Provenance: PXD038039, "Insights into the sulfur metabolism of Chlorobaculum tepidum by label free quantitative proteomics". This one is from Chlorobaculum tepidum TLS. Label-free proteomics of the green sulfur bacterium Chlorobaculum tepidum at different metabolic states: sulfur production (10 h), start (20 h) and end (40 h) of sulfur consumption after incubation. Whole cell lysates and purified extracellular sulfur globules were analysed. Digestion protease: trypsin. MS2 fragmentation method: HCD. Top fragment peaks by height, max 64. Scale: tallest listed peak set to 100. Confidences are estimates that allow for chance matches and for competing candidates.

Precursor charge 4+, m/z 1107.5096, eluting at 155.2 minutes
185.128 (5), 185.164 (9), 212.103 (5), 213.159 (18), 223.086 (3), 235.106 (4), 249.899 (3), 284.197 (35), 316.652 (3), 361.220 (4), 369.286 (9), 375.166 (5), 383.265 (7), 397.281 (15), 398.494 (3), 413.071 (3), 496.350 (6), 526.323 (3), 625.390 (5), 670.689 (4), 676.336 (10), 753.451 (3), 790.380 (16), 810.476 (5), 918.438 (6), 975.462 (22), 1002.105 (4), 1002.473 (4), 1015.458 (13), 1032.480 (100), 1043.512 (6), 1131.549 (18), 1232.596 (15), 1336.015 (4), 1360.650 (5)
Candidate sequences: {"VLALVEQGYTTLDFEEYDTHYESEAYQTVGGQNSNNSVR": "fairly confident"}
Mods: none
Molecular formula: C192H284N50O71
Calculated monoisotopic mass: 4426.0149 Da
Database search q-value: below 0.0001
Source protein: Vitamin B12-dependent ribonucleotide reductase (CT0578, Q8KEV4)
Organism: Chlorobaculum tepidum
Observed mass: 4426.009 Da
Residues whose order the peaks leave open: V1-L2, Y9-Y26, S34-N36, S37-R39
Peak labels: int. LA (185.128); a2 (185.164); b2 (213.159); int. AY (235.106); b3 (284.197); y3 (361.220); a4 (369.286); b4 (397.281); b5 (496.350); b6 (625.390); y6 (676.336); b7 (753.451); y7 (790.380); b8 (810.476); y8 (918.438); y9 (975.462); y10-NH3 (1015.458); y10 (1032.480); y11 (1131.549); y12 (1232.596); y13 (1360.650)